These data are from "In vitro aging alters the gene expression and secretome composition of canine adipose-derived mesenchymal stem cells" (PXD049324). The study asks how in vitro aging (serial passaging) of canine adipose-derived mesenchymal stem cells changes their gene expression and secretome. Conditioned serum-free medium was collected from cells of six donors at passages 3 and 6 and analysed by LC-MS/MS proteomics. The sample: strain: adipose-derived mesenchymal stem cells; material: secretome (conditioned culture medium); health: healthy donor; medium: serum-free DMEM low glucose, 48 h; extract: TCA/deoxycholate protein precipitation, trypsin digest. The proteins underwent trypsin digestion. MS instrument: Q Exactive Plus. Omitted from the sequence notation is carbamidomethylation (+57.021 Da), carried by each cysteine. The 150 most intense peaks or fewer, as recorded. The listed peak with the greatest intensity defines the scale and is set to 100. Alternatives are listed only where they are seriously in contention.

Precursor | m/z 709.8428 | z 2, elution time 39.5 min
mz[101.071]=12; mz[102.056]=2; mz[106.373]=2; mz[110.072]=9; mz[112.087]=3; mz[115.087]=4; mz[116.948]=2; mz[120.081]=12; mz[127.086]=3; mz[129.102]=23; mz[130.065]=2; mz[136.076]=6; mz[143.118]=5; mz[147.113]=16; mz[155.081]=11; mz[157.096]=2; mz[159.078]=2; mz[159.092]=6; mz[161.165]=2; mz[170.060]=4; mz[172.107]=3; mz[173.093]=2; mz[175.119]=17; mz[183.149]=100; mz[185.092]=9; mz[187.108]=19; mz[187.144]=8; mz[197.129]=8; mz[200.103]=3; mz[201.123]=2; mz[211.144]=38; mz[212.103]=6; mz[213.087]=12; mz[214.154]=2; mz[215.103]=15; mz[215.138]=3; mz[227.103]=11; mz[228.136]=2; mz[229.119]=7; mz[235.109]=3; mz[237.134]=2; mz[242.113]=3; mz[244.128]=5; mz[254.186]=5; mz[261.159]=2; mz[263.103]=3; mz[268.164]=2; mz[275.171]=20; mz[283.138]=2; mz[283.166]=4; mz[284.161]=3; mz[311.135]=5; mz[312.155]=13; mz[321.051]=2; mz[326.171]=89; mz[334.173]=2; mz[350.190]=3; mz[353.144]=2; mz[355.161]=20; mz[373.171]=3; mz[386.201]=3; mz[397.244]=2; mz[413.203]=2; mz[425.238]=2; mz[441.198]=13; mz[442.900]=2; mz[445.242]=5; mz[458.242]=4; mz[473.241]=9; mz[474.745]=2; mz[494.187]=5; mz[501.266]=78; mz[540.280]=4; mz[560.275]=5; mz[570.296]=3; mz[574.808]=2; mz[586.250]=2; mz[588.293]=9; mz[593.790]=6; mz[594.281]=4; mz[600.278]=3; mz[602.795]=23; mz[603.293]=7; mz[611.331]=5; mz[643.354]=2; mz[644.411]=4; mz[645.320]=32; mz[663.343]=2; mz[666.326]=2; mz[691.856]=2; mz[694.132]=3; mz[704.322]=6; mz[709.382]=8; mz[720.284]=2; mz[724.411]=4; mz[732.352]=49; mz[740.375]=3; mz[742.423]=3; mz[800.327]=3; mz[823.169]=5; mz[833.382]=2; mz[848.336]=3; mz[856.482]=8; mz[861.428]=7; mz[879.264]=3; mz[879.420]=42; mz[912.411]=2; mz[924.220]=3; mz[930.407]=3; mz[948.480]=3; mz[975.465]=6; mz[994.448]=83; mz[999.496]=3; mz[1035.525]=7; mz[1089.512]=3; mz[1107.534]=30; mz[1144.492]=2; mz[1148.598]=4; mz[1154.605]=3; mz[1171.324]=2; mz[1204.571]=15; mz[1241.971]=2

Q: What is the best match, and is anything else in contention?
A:
1. VDPLDFSGSPEQK | 99%

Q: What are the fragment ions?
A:
- int PL-CO, 183.149
- int DPL, 326.171
- y9, 994.448
- y4, 501.266
- y7, 732.352
- y8, 879.420
- int PL, 211.144
- y6, 645.320
- y10, 1107.534
- y11++, 602.795
- y1-H2O, 129.102
- y2, 275.171
- int PEQ, 355.161
- a2, 187.108
- y1, 147.113
- b2, 215.103
- b3, 312.155
- int DPLD, 441.198
- int DP, 213.087
- imm. F, 120.081
- imm. Q, 101.071
- int PE, 227.103
- int PLDF, 473.241
- int SP, 185.092
- y5, 588.293
- y11++ isotope, 603.293
- int LD, 229.119
- y11-H2O++, 593.790
- int PLDFS, 560.275
- y11-NH3++, 594.281
- y10-H2O, 1089.512
- int DF, 263.103
- y3-H2O, 386.201
- int FS, 235.109
- a3, 284.161
- int GSP, 242.113
- b4, 425.238
- imm. E, 102.056
- a4, 397.244
- int SP-CO, 157.096
- int LD-CO, 201.123

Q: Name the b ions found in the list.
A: b2, b3 and b4.